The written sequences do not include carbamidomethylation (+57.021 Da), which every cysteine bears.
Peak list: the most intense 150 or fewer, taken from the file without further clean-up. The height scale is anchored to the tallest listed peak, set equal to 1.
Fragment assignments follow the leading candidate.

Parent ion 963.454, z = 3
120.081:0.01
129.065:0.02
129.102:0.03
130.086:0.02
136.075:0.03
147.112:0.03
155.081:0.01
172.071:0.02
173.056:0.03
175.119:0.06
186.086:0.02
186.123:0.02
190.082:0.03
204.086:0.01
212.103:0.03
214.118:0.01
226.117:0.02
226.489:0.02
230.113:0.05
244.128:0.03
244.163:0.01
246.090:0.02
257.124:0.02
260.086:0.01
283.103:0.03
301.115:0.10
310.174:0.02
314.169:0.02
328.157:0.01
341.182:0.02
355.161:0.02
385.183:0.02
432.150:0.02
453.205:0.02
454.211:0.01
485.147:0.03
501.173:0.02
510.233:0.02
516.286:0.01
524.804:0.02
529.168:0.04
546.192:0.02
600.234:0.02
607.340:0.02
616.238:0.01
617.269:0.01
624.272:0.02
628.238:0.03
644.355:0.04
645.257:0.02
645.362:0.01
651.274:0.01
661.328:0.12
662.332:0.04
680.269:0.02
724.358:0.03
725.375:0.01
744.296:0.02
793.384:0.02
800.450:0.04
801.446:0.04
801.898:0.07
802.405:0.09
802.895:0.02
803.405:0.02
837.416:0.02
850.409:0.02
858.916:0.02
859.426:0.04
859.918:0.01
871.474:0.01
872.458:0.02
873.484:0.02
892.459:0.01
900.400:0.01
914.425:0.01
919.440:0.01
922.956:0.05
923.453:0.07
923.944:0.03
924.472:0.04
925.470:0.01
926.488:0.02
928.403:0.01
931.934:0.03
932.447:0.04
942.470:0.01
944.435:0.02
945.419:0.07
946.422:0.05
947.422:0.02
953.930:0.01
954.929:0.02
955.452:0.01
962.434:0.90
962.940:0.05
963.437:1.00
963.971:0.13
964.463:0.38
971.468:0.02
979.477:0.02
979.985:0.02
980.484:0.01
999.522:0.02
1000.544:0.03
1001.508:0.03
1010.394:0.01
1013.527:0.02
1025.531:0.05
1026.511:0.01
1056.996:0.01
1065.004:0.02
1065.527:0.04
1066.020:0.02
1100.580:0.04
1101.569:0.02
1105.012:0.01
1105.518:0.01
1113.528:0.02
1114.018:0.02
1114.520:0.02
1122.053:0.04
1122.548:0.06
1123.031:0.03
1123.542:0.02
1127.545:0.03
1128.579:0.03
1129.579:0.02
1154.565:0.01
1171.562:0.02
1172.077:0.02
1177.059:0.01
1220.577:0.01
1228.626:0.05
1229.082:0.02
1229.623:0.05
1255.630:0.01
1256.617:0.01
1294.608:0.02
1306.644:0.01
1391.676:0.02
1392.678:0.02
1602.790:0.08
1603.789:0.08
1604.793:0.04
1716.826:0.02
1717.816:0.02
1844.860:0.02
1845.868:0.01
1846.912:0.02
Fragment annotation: 147.112 is y1 +K, 310.174 is y2 +Y, 607.340 is y5 +PVT, 926.488 is y7 +YR, 1013.527 is y8 +S, 1100.580 is y9 +S, 1228.626 is y10 +Q, 1391.676 is y11 +Y, 1602.790 is y13 +PN, 801.898 is y13++, 1716.826 is y14 +N, 858.916 is y14++, 1844.860 is y16 +GA, 922.956 is y16++, 979.477 is y17++ +L, 1065.004 is y19++ +GN, 1122.053 is y20++ +N, 1171.562 is y21++ +V, 173.056 is b2 +DG, 129.102 is y1-H2O, 130.086 is y1-NH3, 793.384 is y13-NH3++, 850.409 is y14-NH3++, 914.425 is y16-NH3++, 1113.528 is y20-NH3++, 328.157 is int(NVN), 385.183 is int(NVNG), 136.075 is Y immonium, 802.405 is y13++ isotope, 923.453 is y16++ isotope, 979.985 is y17++ isotope, 980.484 is y17++ 2nd isotope, 1122.548 is y20++ isotope, 1229.623 is y10 isotope, 1392.678 is y11 isotope, 1603.789 is y13 isotope, 1604.793 is y13 2nd isotope, 1717.816 is y14 isotope, 1845.868 is y16 isotope
Interpretation: DGLM(+15.99)NVNGNLGANPNYQSSYRPVTYK (fairly high, 90%)
Elemental formula: C124H190N36O42S
Bond coverage: 16 of 25
Residues the ladder does not order: D1-G2, L3-N5, G8-N9, G11-A12, P14-N15, Y20-R21, P22-T24

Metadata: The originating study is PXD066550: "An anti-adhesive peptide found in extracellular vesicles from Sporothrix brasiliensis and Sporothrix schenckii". Source species: Sporothrix sp. Digestion was done with trypsin. Acquisition details: instrument Orbitrap Exploris 480, fragmentation HCD.